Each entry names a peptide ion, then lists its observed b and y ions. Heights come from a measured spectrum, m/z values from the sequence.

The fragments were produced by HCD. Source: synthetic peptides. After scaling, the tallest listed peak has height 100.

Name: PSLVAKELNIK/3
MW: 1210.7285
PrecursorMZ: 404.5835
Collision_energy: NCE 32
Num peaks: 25
147.113 73 y1+
185.092 66 b2+
260.197 39 y2+
298.176 84 b3+
298.692 1 b6++
363.213 4 b7++
372.734 24 y6++
374.240 47 y3+
397.245 44 b4+
408.253 31 y7++
419.755 4 b8++
457.787 41 y8++
476.777 4 b9++
487.324 66 y4+
514.329 16 y9++
533.319 1 b10++
557.845 41 y10++
596.377 3 b6+
616.366 100 y5+
725.419 4 b7+
744.461 47 y6+
815.499 78 y7+
838.503 6 b8+
914.567 34 y8+
952.546 5 b9+

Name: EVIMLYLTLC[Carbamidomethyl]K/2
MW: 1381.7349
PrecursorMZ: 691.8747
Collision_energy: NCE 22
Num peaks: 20
147.113 8 y1+
229.118 44 b2+
307.143 14 y2+
342.202 31 b3+
420.228 13 y3+
455.757 2 y7++
473.243 19 b4+
521.275 51 y4+
521.277 51 y8++
577.819 26 y9++
586.327 18 b5+
634.359 39 y5+
749.390 13 b6+
797.423 100 y6+
862.474 9 b7+
910.507 66 y7+
963.522 3 b8+
1041.547 72 y8+
1154.631 49 y9+
1236.637 1 b10+

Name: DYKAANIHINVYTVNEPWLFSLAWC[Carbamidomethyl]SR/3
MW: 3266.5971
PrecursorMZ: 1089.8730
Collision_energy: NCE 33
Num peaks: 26
175.119 15 y1+
422.182 15 y3+
457.230 9 b8++
478.230 17 b4+
570.793 23 b10++
608.261 23 y4+
620.328 11 b11++
663.310 7 b6+
663.327 7 y10++
679.298 31 y5+
752.383 14 b13++
776.374 12 y12++
776.394 12 b7+
792.382 23 y6+
879.414 66 y7+
913.453 20 b8+
1026.483 100 y8+
1139.567 46 y9+
1140.580 36 b10+
1239.648 14 b11+
1325.646 19 y10+
1402.711 11 b12+
1422.699 81 y11+
1423.719 88 b24++
1551.741 8 y12+
1665.784 10 y13+

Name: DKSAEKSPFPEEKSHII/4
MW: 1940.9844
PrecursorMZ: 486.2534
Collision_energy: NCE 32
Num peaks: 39
132.102 52 y1+
244.129 40 b2+
245.186 29 y2+
299.190 5 y5++
330.172 3 b6++
331.161 12 b3+
363.711 20 y6++
373.688 26 b7++
382.245 7 y3+
399.549 41 y10+++
402.198 14 b4+
422.214 15 b8++
428.559 10 y11+++
469.277 14 y4+
471.258 6 y12+++
476.759 100 y8++
495.748 34 b9++
531.241 26 b5+
537.951 3 y14+++
544.275 7 b10++
550.293 31 y9++
566.609 42 b15+++
566.961 54 y15+++
597.372 11 y5+
598.819 38 y10++
604.304 8 b16+++
608.796 7 b11++
642.335 22 y11++
659.336 23 b6+
706.383 7 y12++
726.414 12 y6+
746.368 7 b7+
770.904 4 y13++
806.422 2 y14++
849.410 2 b15++
855.457 6 y7+
952.510 38 y8+
990.489 7 b9+
1099.578 3 y9+

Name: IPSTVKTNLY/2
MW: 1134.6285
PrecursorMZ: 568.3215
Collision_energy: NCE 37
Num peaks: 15
182.081 100 y1+
211.144 29 b2+
295.165 26 y2+
399.224 8 b4+
421.243 13 b8++
510.256 5 y4+
511.779 27 y9++
626.387 13 b6+
638.351 62 y5+
737.419 23 y6+
838.467 37 y7+
841.478 49 b8+
925.499 70 y8+
954.562 5 b9+
1022.552 17 y9+

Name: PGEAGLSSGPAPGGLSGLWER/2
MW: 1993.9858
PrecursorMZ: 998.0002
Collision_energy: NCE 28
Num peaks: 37
155.081 10 b2+
175.119 21 y1+
284.124 41 b3+
304.162 10 y2+
355.161 35 b4+
412.183 18 b5+
490.241 17 y3+
525.267 42 b6+
536.283 3 y10++
603.325 3 y4+
612.299 22 b7+
620.328 2 y12++
648.838 2 y13++
660.346 11 y5+
699.331 13 b8+
747.378 22 y6+
756.352 15 b9+
792.412 2 y16++
820.923 2 y17++
856.442 5 y18++
860.462 5 y7+
917.484 7 y8+
920.963 3 y19++
924.442 44 b11+
949.474 3 y20++
974.505 8 y9+
1071.558 100 y10+
1142.595 6 y11+
1239.648 47 y12+
1248.622 4 b15+
1296.670 49 y13+
1383.702 35 y14+
1470.734 47 y15+
1505.759 4 b18+
1583.818 7 y16+
1640.839 12 y17+
1711.876 4 y18+

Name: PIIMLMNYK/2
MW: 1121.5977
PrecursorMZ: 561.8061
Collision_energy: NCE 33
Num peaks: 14
147.113 21 y1+
211.144 100 b2+
310.176 10 y2+
324.228 24 b3+
424.219 17 y3+
455.269 8 b4+
456.738 2 y7++
513.280 4 y8++
555.260 18 y4+
568.353 4 b5+
668.344 23 y5+
799.384 30 y6+
912.468 59 y7+
1025.552 15 y8+